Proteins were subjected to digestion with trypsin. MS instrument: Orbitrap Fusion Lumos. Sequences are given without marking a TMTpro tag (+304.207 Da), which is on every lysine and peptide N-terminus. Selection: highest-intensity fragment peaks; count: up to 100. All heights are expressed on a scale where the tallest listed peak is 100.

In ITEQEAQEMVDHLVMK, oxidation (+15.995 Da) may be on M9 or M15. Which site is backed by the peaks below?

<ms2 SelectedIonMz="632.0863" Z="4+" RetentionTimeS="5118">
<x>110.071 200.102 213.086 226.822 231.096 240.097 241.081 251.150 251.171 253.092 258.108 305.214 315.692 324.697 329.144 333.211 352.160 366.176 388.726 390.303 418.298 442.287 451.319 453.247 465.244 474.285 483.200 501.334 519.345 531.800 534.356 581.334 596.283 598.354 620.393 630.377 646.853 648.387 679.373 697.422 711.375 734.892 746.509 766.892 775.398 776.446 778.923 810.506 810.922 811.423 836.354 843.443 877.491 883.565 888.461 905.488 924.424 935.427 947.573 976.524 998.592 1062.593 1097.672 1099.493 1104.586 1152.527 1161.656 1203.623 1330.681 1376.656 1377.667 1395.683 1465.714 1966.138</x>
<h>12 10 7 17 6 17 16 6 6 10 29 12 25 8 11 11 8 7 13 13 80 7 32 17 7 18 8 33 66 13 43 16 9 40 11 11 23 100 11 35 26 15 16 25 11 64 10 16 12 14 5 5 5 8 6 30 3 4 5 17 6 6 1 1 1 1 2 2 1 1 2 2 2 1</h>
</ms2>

Position of the modification: M15. Written out: ITEQEAQEMVDHLVM[+15.9949]K. On the basis of y5++ at 474.285, y2 at 598.354 and y3 at 697.422, the site that fits is M15, not M9.

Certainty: 99%
Peak assignments:
  110.071 imm(H)
  200.102 AQ internal
  213.086 TE-H2O internal
  231.096 TE internal
  240.097 EQ-H2O internal
  251.150 HL internal
  253.092 DH internal
  258.108 EQ internal
  305.214 cleaved tag
  329.144 QEA internal
  352.160 VDH internal
  366.176 DHL internal
  390.303 a1
  418.298 b1
  442.287 y5-CH4SO++
  451.319 y1
  465.244 VDHL internal
  474.285 y5++
  483.200 MVDH internal
  501.334 b2-H2O
  519.345 b2
  531.800 y6++
  534.356 y2-CH4SO
  581.334 y7++
  598.354 y2
  620.393 a3
  630.377 b3-H2O
  646.853 y8++
  648.387 b3
  679.373 y9-CH4SO++
  697.422 y3
  711.375 y9++
  746.509 y4-CH4SO
  766.892 y10-NH3++
  775.398 y10++
  776.446 b4
  778.923 y11-CH4SO++
  810.506 y4
  810.922 y11++
  811.423 y11++ M+1
  877.491 a5
  883.565 y5-CH4SO
  888.461 b5-NH3
  905.488 b5
  947.573 y5
  976.524 b6
  998.592 y6-CH4SO
  1062.593 y6
  1104.586 b7
  1161.656 y7